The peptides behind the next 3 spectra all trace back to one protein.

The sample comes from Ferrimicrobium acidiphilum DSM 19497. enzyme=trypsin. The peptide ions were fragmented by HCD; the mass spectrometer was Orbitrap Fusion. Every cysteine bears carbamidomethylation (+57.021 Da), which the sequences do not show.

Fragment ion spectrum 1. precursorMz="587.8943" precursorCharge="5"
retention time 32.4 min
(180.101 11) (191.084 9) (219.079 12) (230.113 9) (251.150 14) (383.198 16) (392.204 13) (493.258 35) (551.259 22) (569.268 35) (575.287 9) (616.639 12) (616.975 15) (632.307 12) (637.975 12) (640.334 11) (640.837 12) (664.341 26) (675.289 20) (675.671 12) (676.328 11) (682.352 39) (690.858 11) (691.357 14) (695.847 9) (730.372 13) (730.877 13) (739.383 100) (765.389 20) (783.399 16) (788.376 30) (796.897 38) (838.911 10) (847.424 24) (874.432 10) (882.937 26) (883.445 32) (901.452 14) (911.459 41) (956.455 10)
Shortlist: {"IHSSGSITQIM[+15.9949]ATDPTLQHLLSSGHCK": "almost certain"}
Peak annotations:
191.08: internal M[+15.9949]A-CO
219.08: internal M[+15.9949]A
230.11: internal TQ
251.15: b2
383.20: b8-H2O++
392.20: b8++
493.26: y13+++
551.26: b6-H2O
569.27: b6
637.98: y17+++
640.33: y11++
640.84: y11++ isotope
664.34: b7-H2O
675.29: y6
675.67: y18+++
682.35: b7
690.86: y12++
691.36: y12++ isotope
730.37: y13-H2O++
730.88: y13-NH3++
739.38: y13++
765.39: b8-H2O
783.40: b8
788.38: y7
796.90: y14++
838.91: y15-NH3++
847.42: y15++
874.43: y16-NH3++
882.94: y16++
883.45: y8-H2O
901.45: y8
911.46: b9
956.46: y17++

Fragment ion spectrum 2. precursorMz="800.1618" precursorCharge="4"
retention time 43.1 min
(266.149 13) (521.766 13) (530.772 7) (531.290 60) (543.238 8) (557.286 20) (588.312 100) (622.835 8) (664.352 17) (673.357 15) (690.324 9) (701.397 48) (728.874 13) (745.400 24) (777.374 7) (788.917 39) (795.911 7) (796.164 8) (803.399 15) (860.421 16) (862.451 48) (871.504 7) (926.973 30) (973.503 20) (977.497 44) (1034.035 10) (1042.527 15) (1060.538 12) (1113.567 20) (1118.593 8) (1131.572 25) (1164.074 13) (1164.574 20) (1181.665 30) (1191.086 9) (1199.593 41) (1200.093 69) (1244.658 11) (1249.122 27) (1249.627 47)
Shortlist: {"APSGTEFLGLSALTEFSGGGHPAAAAVIGPTTGR": "highly likely"}
Peak annotations:
266.15: y5++
531.29: y5
543.24: b6
588.31: y6
701.40: y7
745.40: y17++
788.92: y18++
795.91: precursor-NH3++++
796.16: precursor-NH3++++ isotope
803.40: b8
860.42: b9
862.45: y19++
871.50: y9
926.97: y20++
973.50: b10
977.50: y21++
1034.04: y22++
1042.53: b11-H2O
1060.54: b11
1113.57: b12-H2O
1131.57: b12
1164.07: b25++
1164.57: b25++ isotope
1181.67: y13
1199.59: b26++
1200.09: b26++ isotope
1244.66: b13
1249.12: b27++
1249.63: b27++ isotope

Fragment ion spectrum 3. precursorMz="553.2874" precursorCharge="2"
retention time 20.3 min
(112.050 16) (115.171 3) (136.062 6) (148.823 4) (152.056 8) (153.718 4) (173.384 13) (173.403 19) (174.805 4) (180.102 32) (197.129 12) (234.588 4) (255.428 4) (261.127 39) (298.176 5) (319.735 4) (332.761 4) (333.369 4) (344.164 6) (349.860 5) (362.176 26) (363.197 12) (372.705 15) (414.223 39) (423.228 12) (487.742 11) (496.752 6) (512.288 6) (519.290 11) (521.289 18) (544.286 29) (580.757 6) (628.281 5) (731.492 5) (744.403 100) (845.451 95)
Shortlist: {"LM[+15.9949]TPQGVSTR": "almost certain"}
Peak annotations:
197.13: b2-CH4SO
261.13: b2
298.18: b3-CH4SO
344.16: b3-H2O
362.18: b3
363.20: y3
372.71: y7++
414.22: y8-H2O++
423.23: y8++
487.74: y9-H2O++
496.75: y9++
519.29: y5
521.29: precursor-CH4SO++
544.29: precursor-H2O++
744.40: y7
845.45: y8

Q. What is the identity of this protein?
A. Lipoprotein LpqB (FEAC_19450, A0A0D8FST7).

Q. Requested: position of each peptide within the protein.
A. LMTPQGVSTR (76-85), IHSSGSITQIMATDPTLQHLLSSGHCK (165-191), APSGTEFLGLSALTEFSGGGHPAAAAVIGPTTGR (232-265).

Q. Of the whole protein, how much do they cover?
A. 71 of 380 residues; coverage 19%.